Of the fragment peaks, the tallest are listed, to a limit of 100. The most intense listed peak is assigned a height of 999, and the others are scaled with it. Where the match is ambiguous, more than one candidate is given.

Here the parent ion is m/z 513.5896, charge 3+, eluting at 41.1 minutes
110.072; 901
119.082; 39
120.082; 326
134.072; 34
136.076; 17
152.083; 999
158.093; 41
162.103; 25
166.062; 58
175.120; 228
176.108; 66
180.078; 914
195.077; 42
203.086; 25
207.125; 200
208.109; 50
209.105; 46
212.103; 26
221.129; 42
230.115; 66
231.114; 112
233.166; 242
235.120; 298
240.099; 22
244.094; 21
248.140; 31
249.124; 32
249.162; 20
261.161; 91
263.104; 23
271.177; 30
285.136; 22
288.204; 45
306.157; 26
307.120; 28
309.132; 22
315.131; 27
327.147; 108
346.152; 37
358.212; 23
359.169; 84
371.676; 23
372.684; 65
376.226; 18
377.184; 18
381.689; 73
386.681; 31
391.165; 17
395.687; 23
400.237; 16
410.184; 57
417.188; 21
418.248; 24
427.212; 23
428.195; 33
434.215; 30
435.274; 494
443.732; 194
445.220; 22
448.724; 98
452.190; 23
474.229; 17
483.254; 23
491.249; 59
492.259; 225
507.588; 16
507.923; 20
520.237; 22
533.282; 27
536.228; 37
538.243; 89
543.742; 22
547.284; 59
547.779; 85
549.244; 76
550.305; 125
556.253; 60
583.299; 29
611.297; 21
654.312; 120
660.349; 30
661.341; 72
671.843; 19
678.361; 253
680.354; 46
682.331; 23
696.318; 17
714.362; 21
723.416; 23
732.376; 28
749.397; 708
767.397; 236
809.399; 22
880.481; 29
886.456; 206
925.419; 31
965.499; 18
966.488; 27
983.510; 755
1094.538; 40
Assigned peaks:
m/z 110.07: H immonium
m/z 120.08: F immonium
m/z 152.08: a1
m/z 158.09: y1-NH3
m/z 175.12: y1
m/z 180.08: b1
m/z 207.13: int. PH-CO
m/z 209.11: int. HA
m/z 212.10: int. TQ-H2O
m/z 221.13: int. FT-CO
m/z 230.12: int. TQ
m/z 231.11: int. FT-H2O
m/z 233.17: int. FL-CO
m/z 235.12: int. PH
m/z 244.09: int. QD
m/z 249.12: int. FT
m/z 261.16: int. FL
m/z 263.10: int. DF
m/z 271.18: y2-NH3
m/z 288.20: y2
m/z 306.16: int. PHA
m/z 309.13: b2-H2O
m/z 315.13: int. AQD
m/z 327.15: b2
m/z 377.18: int. FTQ
m/z 386.68: b6-H2O++
m/z 391.17: int. QDF
m/z 395.69: b6++
m/z 410.18: b3-H2O
m/z 418.25: y3-NH3
m/z 428.20: b3
m/z 434.22: int. QPHA
m/z 435.27: y3
m/z 443.73: y7++
m/z 452.19: int. HAQD
m/z 483.25: y8-H2O++
m/z 492.26: y8++
m/z 507.59: precursor-H2O+++
m/z 507.92: precursor-H2O+++ 13C
m/z 538.24: b4-H2O
m/z 543.74: b9-H2O++
m/z 547.28: y9-H2O++
m/z 547.78: y9-NH3++
m/z 549.24: int. PHAQD
m/z 550.31: y4
m/z 556.25: b4
m/z 660.35: y5-H2O
m/z 678.36: y5
m/z 696.32: int. PHAQDF
m/z 732.38: y6-NH3
m/z 749.40: y6
m/z 886.46: y7
m/z 965.50: y8-H2O
m/z 966.49: y8-NH3
m/z 983.51: y8
m/z 1094.54: y9-NH3
Proposed sequence: [Acetyl]-HFTQPHAQDFLR (secure)
Calculated monoisotopic mass: 1537.7426 Da; Intensity explained: 83%; Cleavages seen: 11 of 11; Protein match: Malonate--CoA ligase ACSF3, mitochondrial (ACSF3, Q4G176); Residues: 307-318; Organism: Homo sapiens

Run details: The biological material was derived from Homo sapiens. The digestion used trypsin. Precursors were fragmented using HCD.